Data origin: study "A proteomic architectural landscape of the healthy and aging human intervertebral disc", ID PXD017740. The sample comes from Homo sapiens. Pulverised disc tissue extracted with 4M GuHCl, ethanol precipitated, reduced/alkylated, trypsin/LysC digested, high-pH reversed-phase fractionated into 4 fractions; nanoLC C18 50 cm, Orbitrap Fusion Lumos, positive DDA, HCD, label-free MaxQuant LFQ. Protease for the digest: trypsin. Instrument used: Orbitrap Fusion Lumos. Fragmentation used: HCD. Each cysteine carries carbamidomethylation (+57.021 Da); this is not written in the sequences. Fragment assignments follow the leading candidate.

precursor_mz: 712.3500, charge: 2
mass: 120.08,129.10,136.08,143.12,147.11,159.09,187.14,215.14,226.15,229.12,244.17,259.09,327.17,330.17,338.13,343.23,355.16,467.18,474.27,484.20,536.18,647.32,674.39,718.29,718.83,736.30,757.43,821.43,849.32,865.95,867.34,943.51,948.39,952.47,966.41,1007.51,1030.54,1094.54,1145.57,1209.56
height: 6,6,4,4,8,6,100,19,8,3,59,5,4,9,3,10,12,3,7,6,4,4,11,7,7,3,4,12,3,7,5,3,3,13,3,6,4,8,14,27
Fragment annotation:
129.10,y1-H2O
147.11,y1
159.09,imm. W
187.14,a2
215.14,b2
226.15,y2-H2O
229.12,int ID
244.17,y2
330.17,b3
343.23,y3
474.27,y4
536.18,int DSWM[Oxidation]
674.39,y6
757.43,y7-CH4SO
821.43,y7
943.51,y8-CH4SO
1007.51,y8
1030.54,y9-CH4SO
1094.54,y9
1145.57,y10-CH4SO
1209.56,y10
Best match: TIDSWM[Oxidation]SIMVPK
Certainty: 0.99
Mass error: -2.3 ppm
Protein match: Glia-derived nexin (SERPINE2, P07093)
Residues whose order the peaks leave open: T1-I2, S7-I8